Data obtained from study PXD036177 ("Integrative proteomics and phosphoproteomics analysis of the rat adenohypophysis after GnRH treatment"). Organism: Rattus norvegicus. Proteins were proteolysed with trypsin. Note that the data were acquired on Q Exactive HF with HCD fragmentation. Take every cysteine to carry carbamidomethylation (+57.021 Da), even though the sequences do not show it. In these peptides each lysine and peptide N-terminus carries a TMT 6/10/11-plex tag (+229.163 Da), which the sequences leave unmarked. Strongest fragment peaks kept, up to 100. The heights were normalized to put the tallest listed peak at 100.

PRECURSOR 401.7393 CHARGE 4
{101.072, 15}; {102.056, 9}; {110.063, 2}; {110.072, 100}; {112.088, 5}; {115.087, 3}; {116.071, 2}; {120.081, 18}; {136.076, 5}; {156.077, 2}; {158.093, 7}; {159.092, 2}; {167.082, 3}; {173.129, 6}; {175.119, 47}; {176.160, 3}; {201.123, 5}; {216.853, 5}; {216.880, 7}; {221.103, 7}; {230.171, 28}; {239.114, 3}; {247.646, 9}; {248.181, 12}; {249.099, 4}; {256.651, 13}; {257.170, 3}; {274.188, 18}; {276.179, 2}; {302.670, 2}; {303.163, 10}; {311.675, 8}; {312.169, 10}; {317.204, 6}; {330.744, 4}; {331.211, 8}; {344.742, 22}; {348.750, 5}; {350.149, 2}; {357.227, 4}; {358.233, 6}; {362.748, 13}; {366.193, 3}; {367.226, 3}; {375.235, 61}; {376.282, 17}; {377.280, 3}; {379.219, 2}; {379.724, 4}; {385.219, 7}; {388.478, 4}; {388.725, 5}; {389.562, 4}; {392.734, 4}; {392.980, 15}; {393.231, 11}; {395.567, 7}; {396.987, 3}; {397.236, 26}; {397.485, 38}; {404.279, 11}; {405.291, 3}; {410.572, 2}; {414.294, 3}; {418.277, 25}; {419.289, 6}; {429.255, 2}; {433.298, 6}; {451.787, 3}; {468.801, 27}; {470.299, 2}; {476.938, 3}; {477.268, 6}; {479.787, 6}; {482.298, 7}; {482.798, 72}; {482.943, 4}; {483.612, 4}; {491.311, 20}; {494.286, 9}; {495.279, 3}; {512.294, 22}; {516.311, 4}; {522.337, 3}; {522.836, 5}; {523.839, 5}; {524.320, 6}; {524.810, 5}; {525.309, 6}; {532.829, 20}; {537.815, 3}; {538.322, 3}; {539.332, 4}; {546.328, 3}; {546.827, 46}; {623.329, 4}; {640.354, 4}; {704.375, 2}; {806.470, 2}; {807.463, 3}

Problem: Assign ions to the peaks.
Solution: y1 +R (175.119); y2 +V (274.188); y3 +T (375.235); y4 +H (512.294); y4++ (256.651); y5 +Q (640.354); b2++ +TK (344.742); b3++ +F (418.277); b4++ +E (482.798); b5++ +Q (546.827); b6+++ +H (410.572); y1-NH3 (158.093); y3-H2O (357.227); y4-H2O (494.286); y4-H2O++ (247.646); y5-NH3 (623.329); y5-H2O++ (311.675); y5-NH3++ (312.169); precursor-H2O++++ (397.236); precursor-NH3++++ (397.485); TV-CO internal (173.129); TV internal (201.123); HT-H2O internal (221.103); HT internal (239.114); immonium Q (101.072); immonium E (102.056); immonium H (110.072); immonium R-NH3 (112.088); immonium F (120.081); tag ion (230.171)

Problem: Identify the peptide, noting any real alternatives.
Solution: TKFEQHTVR (confident, 99%)

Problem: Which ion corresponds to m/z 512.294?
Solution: The ion y4 gives the peak at m/z 512.294; it corresponds to the last 4 residues (HTVR), charge 1+.

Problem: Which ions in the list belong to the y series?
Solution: y1, y2, y3, y4 and y5.

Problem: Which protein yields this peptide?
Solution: Mitofusin-2 (Mfn2, Q8R500), residues 356 to 364.